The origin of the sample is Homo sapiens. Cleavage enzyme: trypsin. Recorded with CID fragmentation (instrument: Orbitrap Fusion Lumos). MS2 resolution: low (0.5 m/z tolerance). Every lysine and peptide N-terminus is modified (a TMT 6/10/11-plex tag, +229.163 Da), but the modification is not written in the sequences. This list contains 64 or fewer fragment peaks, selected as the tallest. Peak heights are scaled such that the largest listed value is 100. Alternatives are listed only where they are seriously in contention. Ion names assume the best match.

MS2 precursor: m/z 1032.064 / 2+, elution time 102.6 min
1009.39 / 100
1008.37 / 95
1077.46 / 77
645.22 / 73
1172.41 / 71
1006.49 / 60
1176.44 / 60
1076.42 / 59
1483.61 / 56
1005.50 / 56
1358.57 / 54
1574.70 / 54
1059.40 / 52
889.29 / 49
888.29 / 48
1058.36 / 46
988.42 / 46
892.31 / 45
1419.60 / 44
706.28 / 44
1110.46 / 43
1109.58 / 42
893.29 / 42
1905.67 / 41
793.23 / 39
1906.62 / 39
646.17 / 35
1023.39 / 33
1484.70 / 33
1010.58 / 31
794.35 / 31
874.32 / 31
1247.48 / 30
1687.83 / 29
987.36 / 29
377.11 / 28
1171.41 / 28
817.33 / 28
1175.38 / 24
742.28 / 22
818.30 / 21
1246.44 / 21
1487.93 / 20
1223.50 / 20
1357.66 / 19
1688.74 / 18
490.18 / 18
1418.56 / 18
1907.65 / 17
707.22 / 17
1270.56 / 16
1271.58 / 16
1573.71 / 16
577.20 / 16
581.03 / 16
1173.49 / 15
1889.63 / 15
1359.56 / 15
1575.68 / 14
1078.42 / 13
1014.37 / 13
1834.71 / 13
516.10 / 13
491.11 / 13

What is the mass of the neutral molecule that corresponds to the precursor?
Subtract 1.00728 from the m/z and multiply the result by 2: 2062.113 Da.

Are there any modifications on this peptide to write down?
The answer is no.

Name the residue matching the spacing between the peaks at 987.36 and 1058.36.
Between the peaks lies a gap of 71.00, matching alanine (A), for which the residue mass is 71.04.

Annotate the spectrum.
516.10 is y4 | 645.22 is y5 +E | 817.33 is y7 +GD | 888.29 is y8 +A | 987.36 is y9 +V | 1058.36 is y10 +A | 1171.41 is y11 +L | 1270.56 is y12 +V | 1357.66 is y13 +S | 1573.71 is y15 +SE | 377.11 is b1 +F | 490.18 is b2 +L | 577.20 is b3 +S | 706.28 is b4 +E | 793.23 is b5 +S | 892.31 is b6 +V | 1005.50 is b7 +L | 1076.42 is b8 +A | 1418.56 is b12 | 742.28 is y6-H2O | 874.32 is b6-H2O | 1023.39 is precursor-H2O²⁺ | 646.17 is y5 isotope | 707.22 is b4 isotope | 1271.58 is y12 isotope

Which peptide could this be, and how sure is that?
FLSESVLAVAGDEEVIR 0.99

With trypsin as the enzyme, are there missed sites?
No missed cleavages.

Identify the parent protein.
p21-activated protein kinase-interacting protein 1 (PAK1IP1, Q9NWT1), residues 212 to 228.